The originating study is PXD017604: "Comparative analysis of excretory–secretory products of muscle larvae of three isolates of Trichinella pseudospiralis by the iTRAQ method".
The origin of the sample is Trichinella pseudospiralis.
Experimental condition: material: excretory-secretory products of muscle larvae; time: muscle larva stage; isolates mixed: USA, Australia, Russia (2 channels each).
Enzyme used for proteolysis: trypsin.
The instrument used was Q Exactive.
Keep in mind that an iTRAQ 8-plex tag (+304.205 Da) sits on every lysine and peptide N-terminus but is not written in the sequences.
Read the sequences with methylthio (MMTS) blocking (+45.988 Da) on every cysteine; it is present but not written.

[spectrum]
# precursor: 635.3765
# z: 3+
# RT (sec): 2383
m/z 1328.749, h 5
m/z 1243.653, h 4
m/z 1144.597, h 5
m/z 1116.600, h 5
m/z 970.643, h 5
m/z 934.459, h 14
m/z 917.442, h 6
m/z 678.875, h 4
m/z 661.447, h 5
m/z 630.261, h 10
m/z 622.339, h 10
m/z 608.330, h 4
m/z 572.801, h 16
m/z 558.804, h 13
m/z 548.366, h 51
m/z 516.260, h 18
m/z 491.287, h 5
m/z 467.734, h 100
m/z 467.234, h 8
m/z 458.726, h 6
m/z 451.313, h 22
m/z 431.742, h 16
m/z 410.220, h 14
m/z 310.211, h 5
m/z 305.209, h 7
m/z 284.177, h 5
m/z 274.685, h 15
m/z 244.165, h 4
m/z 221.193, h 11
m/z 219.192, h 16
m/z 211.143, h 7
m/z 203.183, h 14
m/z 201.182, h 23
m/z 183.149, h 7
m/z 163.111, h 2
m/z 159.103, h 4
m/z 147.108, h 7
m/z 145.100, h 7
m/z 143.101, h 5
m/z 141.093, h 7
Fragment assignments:
451.313,y1
548.366,y2
274.685,y2^2
661.447,y3
970.643,y6
491.287,b1
410.220,b4^2
934.459,b5
467.734,b5^2
516.260,b6^2
1144.597,b7
572.801,b7^2
1243.653,b8
622.339,b8^2
678.875,b9^2
917.442,b5-NH3
458.726,b5-H2O^2
1116.600,a7
183.149,int. PI-CO
211.143,int. PI
310.211,int. PIV
305.209,intact tag
Rank 1: WGRDDPIVLPK [99%]
PTMs: only the fixed ones
Formula: C74[13C]14H142N22[15N]2O22
Precursor mass error: -3.4 ppm
Matched intensity: 67%
Backbone bonds with an ion: 8 of 10
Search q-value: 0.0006
Neutral mass: 1903.108 Da
Residues the ladder does not order: G2-D4